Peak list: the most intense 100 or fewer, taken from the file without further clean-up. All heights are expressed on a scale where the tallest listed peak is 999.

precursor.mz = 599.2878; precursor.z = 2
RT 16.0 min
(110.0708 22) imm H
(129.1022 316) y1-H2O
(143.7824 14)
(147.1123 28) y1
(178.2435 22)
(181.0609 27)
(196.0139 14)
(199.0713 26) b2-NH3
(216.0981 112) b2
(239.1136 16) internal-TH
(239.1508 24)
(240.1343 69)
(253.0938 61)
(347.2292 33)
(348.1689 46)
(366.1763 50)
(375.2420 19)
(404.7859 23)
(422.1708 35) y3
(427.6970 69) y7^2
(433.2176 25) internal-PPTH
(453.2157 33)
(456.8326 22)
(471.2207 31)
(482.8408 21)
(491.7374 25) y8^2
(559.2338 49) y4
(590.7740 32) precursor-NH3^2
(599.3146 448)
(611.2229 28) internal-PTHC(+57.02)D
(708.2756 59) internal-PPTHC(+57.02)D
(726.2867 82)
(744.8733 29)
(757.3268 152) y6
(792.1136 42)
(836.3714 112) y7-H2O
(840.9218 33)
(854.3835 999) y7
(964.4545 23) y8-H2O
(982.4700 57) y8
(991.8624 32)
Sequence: SQKPPTHC(+57.02)DK
ID confidence: secure
Close rivals: nothing close
Mods: carbamidomethylation on C8
Calculated monoisotopic mass: 1196.5608 Da
Share of listed intensity explained: 65%
Bond coverage: 6 of 9
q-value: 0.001
Neutral mass: 1196.561 Da

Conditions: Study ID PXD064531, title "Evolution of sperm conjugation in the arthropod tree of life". Sample details: organism: Cuerna striata; material: spermatostyles (pooled from several males); extract: SDS-PAGE gel slice, in-gel tryptic digest; fraction: gel slice 3. Protein digestion was performed with trypsin. Spectrometer: Orbitrap Fusion Lumos.